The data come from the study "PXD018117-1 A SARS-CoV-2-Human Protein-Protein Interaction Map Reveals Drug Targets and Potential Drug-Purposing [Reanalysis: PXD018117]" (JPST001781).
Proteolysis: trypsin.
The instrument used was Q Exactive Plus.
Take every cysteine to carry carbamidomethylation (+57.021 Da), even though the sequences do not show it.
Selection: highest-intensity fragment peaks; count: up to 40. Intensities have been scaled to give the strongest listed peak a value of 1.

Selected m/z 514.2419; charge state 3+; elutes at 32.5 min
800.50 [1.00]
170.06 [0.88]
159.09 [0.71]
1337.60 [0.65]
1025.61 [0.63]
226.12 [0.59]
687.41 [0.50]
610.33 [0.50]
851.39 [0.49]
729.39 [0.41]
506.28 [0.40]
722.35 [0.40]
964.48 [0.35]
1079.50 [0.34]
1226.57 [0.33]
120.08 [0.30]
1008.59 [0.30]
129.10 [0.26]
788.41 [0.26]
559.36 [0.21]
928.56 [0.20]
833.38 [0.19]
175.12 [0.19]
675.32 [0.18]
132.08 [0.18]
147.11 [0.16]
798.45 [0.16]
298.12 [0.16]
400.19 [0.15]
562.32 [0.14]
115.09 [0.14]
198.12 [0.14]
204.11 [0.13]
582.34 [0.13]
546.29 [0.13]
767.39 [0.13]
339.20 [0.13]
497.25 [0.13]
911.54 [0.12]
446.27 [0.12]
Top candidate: WQFDIECDKTAK
Match probability: 99%
Modifications: only the fixed ones | Molecular formula: C68H101N17O22S | Monoisotopic mass: 1539.7028 Da | Mass error: +0.7 ppm | Cleavages seen: 7 of 11 | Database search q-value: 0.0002 | Residues the ladder does not order: W1-Q2, D8-A11
Interpreted peaks: Imm-F 120.08, y1-H2O 129.10, y1 147.11, Imm-W 159.09, b2-NH3 298.12, y5 562.32, y6 722.35, y7-H2O 833.38, y7 851.39, y8 964.48, y9 1079.50, y10 1226.57, y11-NH3 1337.60